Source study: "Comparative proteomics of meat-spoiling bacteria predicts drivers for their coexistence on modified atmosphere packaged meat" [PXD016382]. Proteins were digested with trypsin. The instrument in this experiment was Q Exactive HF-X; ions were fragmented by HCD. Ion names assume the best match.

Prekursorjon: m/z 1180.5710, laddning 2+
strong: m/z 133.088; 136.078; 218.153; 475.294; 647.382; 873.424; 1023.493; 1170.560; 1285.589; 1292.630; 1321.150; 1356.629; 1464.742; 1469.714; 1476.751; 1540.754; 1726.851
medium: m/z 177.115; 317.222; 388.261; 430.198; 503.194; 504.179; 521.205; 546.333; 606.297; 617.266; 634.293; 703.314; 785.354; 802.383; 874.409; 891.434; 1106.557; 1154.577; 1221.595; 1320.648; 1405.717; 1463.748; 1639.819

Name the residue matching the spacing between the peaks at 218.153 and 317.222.
Gap: 99.069 | Match: valine (V) | Residue mass: 99.068

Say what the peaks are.
y_2 = 218.153; y_3 = 317.222; y_4 = 388.261; y_5 = 475.294; y_6 = 546.333; y_7 = 647.382; y_10 = 1023.493; y_11 = 1170.560; y_12 = 1285.589; y_13 = 1356.629; y_14 = 1469.714; y_15 = 1540.754; y_16 = 1639.819; y_17 = 1726.851; b_4 = 430.198; b_6 = 634.293; b_9 = 891.434; y_11-CH4SO = 1106.557; y_12-CH4SO = 1221.595; y_13-CH4SO = 1292.630; y_14-CH4SO = 1405.717; y_15-CH4SO = 1476.751; b_6-NH3 = 617.266; b_7-H2O = 703.314; b_8-H2O = 802.383; b_9-H2O = 873.424; b_9-NH3 = 874.409; a_6 = 606.297

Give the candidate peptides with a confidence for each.
1. LSNDGFSVAIADFNM[+15.9949]DTASAVAK | 99%

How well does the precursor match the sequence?
The theoretical m/z is 1180.5574, which gives an error of +11.5 ppm.

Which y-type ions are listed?
y2, y3, y4, y5, y6, y7, y10, y11, y12, y13, y14, y15, y16 and y17.